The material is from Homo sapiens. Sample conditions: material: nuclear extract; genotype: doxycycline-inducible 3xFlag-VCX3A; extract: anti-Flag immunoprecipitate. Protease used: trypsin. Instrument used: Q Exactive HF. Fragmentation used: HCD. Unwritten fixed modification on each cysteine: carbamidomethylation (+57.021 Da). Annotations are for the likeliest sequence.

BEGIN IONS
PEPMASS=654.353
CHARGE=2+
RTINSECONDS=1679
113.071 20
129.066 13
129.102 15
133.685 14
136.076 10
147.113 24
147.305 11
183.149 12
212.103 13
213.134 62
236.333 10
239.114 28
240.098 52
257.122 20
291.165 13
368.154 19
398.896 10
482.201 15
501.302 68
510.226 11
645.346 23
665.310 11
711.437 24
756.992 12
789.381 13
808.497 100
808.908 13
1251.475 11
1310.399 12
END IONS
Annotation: 147.113 -> y1 +K, 291.165 -> y3 +GS, 501.302 -> y5 +PL, 711.437 -> y7 +PL, 808.497 -> y8 +P, 257.122 -> b2 +QQ, 129.102 -> y1-H2O, 239.114 -> b2-H2O, 240.098 -> b2-NH3, 368.154 -> b3-H2O, 482.201 -> b4-H2O, 789.381 -> b7-H2O, 645.346 -> precursor-H2O++, 212.103 -> internal NP
Call: QQENPPLPLGSK - near certain, 99%
Modifications: none
Chemical formula: C57H94N16O19
Calculated mass: 1306.6881 Da
Bond coverage: 6 of 11
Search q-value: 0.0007
Protein: Kunitz-type protease inhibitor 2 (SPINT2, O43291)
Neutral mass: 1306.691 Da
Residues the ladder does not order: E3-N4, P6-L7, P8-L9, G10-S11